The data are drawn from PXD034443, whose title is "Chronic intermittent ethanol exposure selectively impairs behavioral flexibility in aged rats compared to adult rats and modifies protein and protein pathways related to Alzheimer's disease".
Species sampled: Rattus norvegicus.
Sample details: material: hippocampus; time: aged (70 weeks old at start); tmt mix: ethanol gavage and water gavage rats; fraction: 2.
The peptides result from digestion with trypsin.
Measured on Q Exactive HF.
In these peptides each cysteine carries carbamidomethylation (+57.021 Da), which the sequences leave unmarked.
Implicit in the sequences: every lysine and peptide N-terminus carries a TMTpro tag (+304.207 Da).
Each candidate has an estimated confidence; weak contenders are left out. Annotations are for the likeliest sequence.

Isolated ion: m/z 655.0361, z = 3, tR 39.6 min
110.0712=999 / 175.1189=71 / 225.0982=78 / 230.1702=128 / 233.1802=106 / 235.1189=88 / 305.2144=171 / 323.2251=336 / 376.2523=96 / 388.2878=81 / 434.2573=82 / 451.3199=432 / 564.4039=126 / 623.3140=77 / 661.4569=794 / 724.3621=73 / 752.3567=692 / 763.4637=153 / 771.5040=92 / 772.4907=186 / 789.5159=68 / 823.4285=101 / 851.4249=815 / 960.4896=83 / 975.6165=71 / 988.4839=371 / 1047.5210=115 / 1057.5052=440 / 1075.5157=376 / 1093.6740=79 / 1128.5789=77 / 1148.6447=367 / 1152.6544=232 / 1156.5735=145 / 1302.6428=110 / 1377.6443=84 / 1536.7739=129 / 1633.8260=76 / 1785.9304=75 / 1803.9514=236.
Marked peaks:
451.3199: y1 +K
564.4039: y2 +L
661.4569: y3 +P
789.5159: y4 +Q
975.6165: y6 +SV
623.3140: b3 +CGT
752.3567: b4 +E
851.4249: b5 +V
988.4839: b6 +H
1075.5157: b7 +S
1302.6428: b9 +VQ
771.5040: y4-H2O
772.4907: y4-NH3
1057.5052: b7-H2O
1156.5735: b8-H2O
724.3621: a4
823.4285: a5
960.4896: a6
1047.5210: a7
225.0982: internal HS
110.0712: imm(H)
305.2144: intact tag
Peptide call: CGTEVHSVQPLK
Posterior probability: 99%
Also possible: none
Mods: only the fixed ones; Mass error: +0.6 ppm; Bond coverage: 9 of 11; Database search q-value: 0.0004; Protein match: Peroxisome biogenesis factor 2 (Pex2, P24392); Residues: 283-294; Species: Rattus norvegicus